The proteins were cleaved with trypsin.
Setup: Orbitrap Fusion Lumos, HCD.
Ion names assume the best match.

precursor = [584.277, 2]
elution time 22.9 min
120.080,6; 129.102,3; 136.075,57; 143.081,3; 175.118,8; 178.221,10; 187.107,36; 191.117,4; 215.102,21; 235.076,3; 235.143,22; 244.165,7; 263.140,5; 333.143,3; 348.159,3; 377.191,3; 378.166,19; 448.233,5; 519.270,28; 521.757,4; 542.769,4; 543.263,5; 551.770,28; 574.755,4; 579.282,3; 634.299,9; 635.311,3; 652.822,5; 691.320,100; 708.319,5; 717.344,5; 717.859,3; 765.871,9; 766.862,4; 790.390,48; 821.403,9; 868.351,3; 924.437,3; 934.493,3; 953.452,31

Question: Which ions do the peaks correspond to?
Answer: {"y1": 175.118, "y3": 377.191, "y4": 448.233, "y5": 519.270, "y6": 634.299, "y7": 691.320, "y8": 790.390, "y9": 953.452, "b2": 215.102, "b3": 378.166, "a2": 187.107, "internal-AA": 143.081, "internal-VY-CO": 235.143, "internal-VY": 263.140, "immonium Y": 136.075}

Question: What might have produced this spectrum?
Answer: DVYVGDAAMAR [99%]

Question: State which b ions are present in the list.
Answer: b2 and b3.

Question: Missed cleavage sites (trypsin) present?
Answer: Zero.